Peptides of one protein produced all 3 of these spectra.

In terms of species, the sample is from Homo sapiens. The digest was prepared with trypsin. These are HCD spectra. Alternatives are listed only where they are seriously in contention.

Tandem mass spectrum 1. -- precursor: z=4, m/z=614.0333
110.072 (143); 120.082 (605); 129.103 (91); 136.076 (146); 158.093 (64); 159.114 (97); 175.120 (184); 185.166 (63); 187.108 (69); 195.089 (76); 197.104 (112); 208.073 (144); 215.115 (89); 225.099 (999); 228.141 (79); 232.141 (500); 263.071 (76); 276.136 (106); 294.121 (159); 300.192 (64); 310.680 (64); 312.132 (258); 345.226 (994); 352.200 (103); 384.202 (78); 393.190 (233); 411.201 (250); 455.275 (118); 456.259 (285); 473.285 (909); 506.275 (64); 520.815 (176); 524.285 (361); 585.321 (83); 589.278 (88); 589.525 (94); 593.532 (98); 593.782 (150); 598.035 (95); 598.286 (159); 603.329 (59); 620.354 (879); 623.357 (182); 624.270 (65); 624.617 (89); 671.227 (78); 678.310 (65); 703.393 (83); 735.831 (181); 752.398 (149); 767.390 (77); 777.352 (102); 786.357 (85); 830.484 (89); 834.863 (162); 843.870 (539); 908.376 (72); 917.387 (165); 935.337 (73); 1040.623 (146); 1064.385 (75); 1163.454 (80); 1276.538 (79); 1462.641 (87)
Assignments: 110.07 H immonium, 120.08 F immonium, 136.08 Y immonium, 158.09 y1-17, 159.11 internal SV-28, 175.12 y1, 187.11 internal SV, 197.10 a2, 215.12 y2-17, 225.10 b2, 232.14 y2, 263.07 internal DM[Oxidation], 276.14 internal FQ, 294.12 b3-18, 300.19 internal SVI, 310.68 y5^2, 312.13 b3, 345.23 y3, 352.20 y6-64^2, 384.20 y6^2, 393.19 b4-18, 411.20 b4, 455.28 y4-18, 456.26 y4-17, 473.29 y4, 506.28 b5-18, 524.29 b5, 598.04 parent-64^4, 598.29 parent-64^4 13C, 603.33 y5-17, 620.35 y5, 623.36 b6, 703.39 y6-64, 735.83 b13^2, 752.40 b7, 767.39 y6, 777.35 b14-18^2, 786.36 b14^2, 834.86 b15-18^2, 843.87 b15^2, 908.38 b16-18^2, 917.39 b16^2
Best match: SHSVIVEYTHDSDTDM[Oxidation]FQIGR, near certain, 99%

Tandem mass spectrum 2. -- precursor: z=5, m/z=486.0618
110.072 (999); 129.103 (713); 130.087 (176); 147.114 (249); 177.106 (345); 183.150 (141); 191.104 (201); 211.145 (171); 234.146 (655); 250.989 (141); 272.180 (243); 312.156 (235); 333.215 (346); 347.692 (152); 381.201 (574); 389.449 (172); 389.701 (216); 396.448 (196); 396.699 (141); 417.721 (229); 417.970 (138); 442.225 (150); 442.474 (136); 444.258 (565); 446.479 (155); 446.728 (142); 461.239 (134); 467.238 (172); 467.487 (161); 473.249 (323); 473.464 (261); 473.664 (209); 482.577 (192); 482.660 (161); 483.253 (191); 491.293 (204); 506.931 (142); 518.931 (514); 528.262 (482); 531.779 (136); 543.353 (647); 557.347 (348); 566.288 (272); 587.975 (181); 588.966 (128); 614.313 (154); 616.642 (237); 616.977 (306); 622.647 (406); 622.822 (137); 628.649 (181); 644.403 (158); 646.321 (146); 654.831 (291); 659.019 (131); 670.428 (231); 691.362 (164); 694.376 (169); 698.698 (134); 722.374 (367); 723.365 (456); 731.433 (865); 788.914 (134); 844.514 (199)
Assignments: 110.07 H immonium, 129.10 y1-18, 130.09 y1-17, 147.11 y1, 183.15 internal PL-28, 191.10 b3^2, 211.15 internal PL, 234.15 y2, 272.18 y5^2, 312.16 b6^2, 333.22 y3, 381.20 b3, 482.58 b13^3, 482.66 parent-17^5, 491.29 y9^2, 528.26 b14^3, 531.78 b10^2, 543.35 y5, 566.29 b5, 628.65 b17^3, 644.40 y6, 646.32 b12-17^2, 654.83 b12^2, 659.02 y18^3, 694.38 a7, 698.70 b19^3, 722.37 b7, 723.37 b13^2, 731.43 y7, 788.91 y14^2, 844.51 y8
Best match: RSHANGVKPDVM[Oxidation]HHISTPLVSK, near certain, 99%

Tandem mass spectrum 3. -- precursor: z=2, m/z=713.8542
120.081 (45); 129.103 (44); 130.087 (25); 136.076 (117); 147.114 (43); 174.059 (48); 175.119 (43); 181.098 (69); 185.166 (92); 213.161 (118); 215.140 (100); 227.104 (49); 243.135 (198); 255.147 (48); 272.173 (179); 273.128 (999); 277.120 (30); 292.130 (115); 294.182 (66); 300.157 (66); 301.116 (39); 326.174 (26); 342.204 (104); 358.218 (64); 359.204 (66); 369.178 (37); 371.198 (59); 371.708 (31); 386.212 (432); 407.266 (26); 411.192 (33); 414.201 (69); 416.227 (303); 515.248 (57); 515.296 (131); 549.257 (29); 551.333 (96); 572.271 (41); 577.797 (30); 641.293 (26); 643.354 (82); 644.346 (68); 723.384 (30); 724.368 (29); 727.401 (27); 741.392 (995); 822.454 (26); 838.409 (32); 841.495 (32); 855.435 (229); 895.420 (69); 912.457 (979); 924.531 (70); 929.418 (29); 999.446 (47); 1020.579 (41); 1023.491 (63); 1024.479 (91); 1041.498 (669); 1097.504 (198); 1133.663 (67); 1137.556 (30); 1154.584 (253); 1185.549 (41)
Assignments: 174.06 b1, 175.12 y1, 185.17 internal VL-28, 213.16 internal VL, 215.14 internal LE-28, 227.10 internal PE, 243.14 internal LE, 255.15 y2-17, 272.17 y2, 273.13 b2, 300.16 internal LEG, 301.12 internal EGN, 326.17 internal PEV, 342.20 internal VLE, 358.22 a3, 359.20 y3, 371.20 y7^2, 386.21 b3, 414.20 internal LEGN, 416.23 y4, 515.30 y5, 572.27 b5, 577.80 y11^2, 723.38 y7-18, 724.37 y7-17, 741.39 y7, 838.41 y8-17, 855.44 y8, 912.46 y9, 1023.49 y10-18, 1024.48 y10-17, 1041.50 y10, 1137.56 y11-17, 1154.58 y11
Best match: [Acetyl]-MVLEGNPEVGSPR, near certain, 99%

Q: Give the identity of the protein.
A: E3 ubiquitin-protein ligase pellino homolog 3 (PELI3, Q8N2H9).

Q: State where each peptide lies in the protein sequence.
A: MVLEGNPEVGSPR (1-13), RSHANGVKPDVMHHISTPLVSK (97-118), SHSVIVEYTHDSDTDMFQIGR (135-155).

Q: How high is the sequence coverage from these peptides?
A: 56 of 469 residues, which is 12%.